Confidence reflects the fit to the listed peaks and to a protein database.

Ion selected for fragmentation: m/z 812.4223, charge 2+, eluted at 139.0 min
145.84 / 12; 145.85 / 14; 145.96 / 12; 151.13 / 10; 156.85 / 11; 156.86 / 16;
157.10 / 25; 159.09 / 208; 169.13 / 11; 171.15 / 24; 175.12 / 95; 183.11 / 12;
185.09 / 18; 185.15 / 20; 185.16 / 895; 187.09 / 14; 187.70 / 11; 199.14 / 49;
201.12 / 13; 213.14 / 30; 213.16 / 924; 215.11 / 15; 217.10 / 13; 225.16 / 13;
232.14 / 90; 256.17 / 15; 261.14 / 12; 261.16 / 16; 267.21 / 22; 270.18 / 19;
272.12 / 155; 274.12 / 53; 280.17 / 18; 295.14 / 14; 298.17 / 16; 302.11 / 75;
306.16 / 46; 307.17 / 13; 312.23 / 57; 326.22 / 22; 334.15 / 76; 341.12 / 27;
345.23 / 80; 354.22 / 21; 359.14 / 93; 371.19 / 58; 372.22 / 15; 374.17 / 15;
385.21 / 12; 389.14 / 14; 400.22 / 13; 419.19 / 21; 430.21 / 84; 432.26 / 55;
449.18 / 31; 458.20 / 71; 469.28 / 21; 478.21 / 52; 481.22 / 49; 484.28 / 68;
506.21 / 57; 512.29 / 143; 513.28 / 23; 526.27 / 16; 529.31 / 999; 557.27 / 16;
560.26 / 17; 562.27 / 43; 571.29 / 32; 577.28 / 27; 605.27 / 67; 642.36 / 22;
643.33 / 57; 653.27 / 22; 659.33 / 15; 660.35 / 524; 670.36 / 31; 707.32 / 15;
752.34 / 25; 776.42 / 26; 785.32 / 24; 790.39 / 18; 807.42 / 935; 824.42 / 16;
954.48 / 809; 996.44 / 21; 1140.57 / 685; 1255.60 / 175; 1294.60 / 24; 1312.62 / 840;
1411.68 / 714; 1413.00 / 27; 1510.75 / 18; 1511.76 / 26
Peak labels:
y1 +R: 175.12
y2 +G: 232.14
y3 +L: 345.23
y4 +S: 432.26
y5 +P: 529.31
y6 +M: 660.35
y7 +F: 807.42
y8 +F: 954.48
y9 +W: 1140.57
y10 +D: 1255.60
y11 +G: 1312.62
y12 +V: 1411.68
y13 +V: 1510.75
b2 +IV: 213.16
b3 +V: 312.23
b5 +GD: 484.28
b6 +W: 670.36
y2-NH3: 215.11
y5-NH3: 512.29
y6-NH3: 643.33
y7-NH3: 790.39
y9-NH3++: 562.27
y11-H2O: 1294.60
a2: 185.16
a6: 642.36
VG internal: 157.10
VV-CO internal: 171.15
SL-H2O internal: 183.11
PS internal: 185.09
VV internal: 199.14
SL internal: 201.12
VVG internal: 256.17
VGD internal: 272.12
DW-CO internal: 274.12
PSL-H2O internal: 280.17
FF internal: 295.14
PSL internal: 298.17
DW internal: 302.11
WF-CO internal: 306.16
WF internal: 334.15
GDW internal: 359.14
VVGD internal: 371.19
DWF internal: 449.18
VGDW internal: 458.20
WFF internal: 481.22
GDWF internal: 506.21
immonium W: 159.09
Peptide call: IVVGDWFFMPSLGR
P(correct): 0.99
Close rivals: none
Formula: C78H114N18O18S
Matched intensity: 90%
From protein: Alginate export domain-containing protein (B9G79_02685, A0A1Z3N565)
Residues: 170-183
Protein's organism: Bdellovibrio bacteriovorus
Precursor neutral mass: 1622.830 Da
Residues whose order the peaks leave open: none

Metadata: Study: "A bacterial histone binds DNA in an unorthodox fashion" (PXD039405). Experimental condition: organism: Bdellovibrio bacteriovorus; material: cells; extract: whole cell extract; method: Q Exactive, HCD, 120 min gradient. The protease here was trypsin. Fragmentation: HCD.